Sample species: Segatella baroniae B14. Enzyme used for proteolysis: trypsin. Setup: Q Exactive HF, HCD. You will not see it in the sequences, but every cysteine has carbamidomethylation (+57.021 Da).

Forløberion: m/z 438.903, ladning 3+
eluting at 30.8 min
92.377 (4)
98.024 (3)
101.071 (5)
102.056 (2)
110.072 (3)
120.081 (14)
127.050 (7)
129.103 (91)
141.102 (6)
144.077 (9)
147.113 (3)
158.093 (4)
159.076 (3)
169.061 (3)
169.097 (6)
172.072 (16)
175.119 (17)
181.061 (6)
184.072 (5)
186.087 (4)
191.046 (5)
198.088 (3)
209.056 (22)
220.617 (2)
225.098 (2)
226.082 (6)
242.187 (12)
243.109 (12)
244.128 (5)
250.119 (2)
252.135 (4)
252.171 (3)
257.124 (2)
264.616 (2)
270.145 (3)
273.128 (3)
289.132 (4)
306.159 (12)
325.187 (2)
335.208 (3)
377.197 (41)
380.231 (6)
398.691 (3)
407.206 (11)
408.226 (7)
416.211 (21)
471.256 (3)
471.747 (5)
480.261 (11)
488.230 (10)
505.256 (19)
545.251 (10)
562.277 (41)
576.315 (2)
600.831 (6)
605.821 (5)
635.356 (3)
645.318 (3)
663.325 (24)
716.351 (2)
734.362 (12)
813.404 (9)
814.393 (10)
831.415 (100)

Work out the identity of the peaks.
831.415: y8, 377.197: y3, 562.277: y5, 663.325: y6, 416.211: y8^2+, 505.256: y4, 175.119: y1, 172.072: b2, 306.159: y2, 734.362: y7, 242.187: int. LK, 243.109: b3, 480.261: y9^2+, 407.206: y8-H2O^2+, 814.393: y8-NH3, 488.230: y4-NH3, 545.251: y5-NH3, 813.404: y8-H2O, 144.077: a2, 169.097: int. PA, 141.102: int. PA-CO, 226.082: b3-NH3, 600.831: y12^2+, 101.071: immonium Q, 471.747: y9-NH3^2+, 252.135: int. PAT-H2O, 289.132: y2-NH3, 158.093: y1-NH3, 186.087: int. GQ, 471.256: y9-H2O^2+, 270.145: int. PAT, 159.076: int. TG, 273.128: y5-NH3^2+, 635.356: b7-NH3, 645.318: y6-H2O, 716.351: y7-H2O, 257.124: int. GQA, 225.098: b3-H2O

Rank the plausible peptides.
NGALKPATGQAMR (99%)

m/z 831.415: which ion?
m/z 831.415 = y8; the last 8 residues (PATGQAMR), charge 1+.

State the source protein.
Peptidyl-dipeptidase Dcp (dcp, D8DSV3), residues 637 to 649.